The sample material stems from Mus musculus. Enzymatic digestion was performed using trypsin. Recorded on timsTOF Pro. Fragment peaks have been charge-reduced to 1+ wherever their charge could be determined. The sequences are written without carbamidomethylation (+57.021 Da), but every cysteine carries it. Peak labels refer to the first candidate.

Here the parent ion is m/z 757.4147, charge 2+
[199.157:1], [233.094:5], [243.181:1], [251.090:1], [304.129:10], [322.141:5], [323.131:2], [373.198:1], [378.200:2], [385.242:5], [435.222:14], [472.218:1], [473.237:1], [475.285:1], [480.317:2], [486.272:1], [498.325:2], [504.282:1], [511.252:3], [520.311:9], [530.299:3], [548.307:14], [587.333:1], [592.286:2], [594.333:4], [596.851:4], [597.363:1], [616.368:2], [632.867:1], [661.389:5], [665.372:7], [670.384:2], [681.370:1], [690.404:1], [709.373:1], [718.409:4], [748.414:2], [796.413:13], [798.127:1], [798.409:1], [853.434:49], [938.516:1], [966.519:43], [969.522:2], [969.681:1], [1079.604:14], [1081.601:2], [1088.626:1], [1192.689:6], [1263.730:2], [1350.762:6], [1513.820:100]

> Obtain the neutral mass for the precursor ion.
A neutral mass of 1512.815 Da follows from (m/z − 1.00728) × 2.

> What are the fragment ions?
| m/z | ion |
|---|---|
| 594.33 | y5 |
| 665.37 | y6 |
| 796.41 | y7 |
| 853.43 | y8 |
| 966.52 | y9 |
| 1079.60 | y10 |
| 1192.69 | y11 |
| 596.85 | y11^2+ |
| 1263.73 | y12 |
| 1350.76 | y13 |
| 322.14 | b3 |
| 435.22 | b4 |
| 548.31 | b5 |
| 661.39 | b6 |
| 718.41 | b7 |
| 233.09 | b2-H2O |
| 304.13 | b3-H2O |
| 530.30 | b5-H2O |
| 520.31 | a5 |
| 748.41 | prec-H2O^2+ |
| 1513.82 | prec |
| 385.24 | SALI internal |

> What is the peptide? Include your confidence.
YSALIIGMAYGAKR
Confidence in the match: 0.99

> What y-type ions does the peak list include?
y5, y6, y7, y8, y9, y10, y11, y12 and y13.